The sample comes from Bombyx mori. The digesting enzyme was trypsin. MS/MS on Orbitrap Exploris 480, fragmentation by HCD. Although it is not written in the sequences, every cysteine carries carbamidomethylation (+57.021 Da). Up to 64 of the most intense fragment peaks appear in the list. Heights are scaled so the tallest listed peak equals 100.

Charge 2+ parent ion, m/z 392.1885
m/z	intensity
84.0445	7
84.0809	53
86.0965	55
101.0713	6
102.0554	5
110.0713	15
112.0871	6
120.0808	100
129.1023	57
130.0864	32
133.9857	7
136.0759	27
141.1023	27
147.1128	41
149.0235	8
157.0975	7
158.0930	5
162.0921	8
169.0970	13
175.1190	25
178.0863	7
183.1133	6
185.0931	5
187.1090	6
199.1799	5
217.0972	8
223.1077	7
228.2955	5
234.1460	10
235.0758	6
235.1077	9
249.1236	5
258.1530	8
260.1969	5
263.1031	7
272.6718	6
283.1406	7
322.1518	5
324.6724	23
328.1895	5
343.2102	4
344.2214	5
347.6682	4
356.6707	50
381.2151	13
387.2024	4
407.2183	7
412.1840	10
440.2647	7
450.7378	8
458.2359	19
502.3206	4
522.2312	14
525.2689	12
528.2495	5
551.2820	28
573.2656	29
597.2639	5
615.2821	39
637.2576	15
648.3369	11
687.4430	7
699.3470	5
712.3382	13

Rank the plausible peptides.
APSM(ox)FSK
Match probability: 99%
Lower-ranked matches: -

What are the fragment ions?
immonium K-NH3 (84.0809); immonium F (120.0808); y1-H2O+ (129.1023); y1-NH3+ (130.0864); a2+ (141.1023); y1+ (147.1128); b2+ (169.0970); y2+ (234.1460); y6-CH4SO++ (324.6724); y6-H2O++ (347.6682); y6++ (356.6707); y3+ (381.2151); y4+ (528.2495); y5-CH4SO+ (551.2820); b6-CH4SO+ (573.2656); y5-H2O+ (597.2639); y5+ (615.2821); b6+ (637.2576); y6-CH4SO+ (648.3369); y6+ (712.3382)

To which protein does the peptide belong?
Small ribosomal subunit protein eS1 (Q64FN2), residues 35 to 41.

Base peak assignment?
m/z 120.0808 represents immonium F, namely the immonium ion of phenylalanine.

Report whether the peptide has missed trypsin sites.
Missed sites: 0.

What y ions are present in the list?
y1, y2, y3, y4, y5 and y6.